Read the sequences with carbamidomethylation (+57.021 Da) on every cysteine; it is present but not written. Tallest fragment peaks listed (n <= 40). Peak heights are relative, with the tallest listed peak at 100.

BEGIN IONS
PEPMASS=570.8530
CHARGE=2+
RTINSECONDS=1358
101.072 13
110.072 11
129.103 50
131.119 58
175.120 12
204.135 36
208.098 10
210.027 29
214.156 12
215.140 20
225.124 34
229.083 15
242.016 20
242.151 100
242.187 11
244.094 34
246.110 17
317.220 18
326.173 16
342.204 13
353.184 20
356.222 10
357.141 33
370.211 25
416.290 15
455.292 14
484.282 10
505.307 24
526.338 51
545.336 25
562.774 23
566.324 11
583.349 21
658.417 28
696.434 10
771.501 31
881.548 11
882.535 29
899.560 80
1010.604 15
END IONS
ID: no peptide assigned
Observed mass: 1139.691 Da

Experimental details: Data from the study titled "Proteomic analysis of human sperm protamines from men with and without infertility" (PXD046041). Species sampled: Homo sapiens. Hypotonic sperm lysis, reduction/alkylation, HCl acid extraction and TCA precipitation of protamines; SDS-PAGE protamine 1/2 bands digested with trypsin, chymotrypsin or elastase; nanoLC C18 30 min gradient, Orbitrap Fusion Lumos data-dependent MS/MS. Sample details: material: sperm; extract: acid-extracted protamines, gel bands of protamine 1 and 2. Digestion: trypsin. Recorded on Orbitrap Fusion Lumos.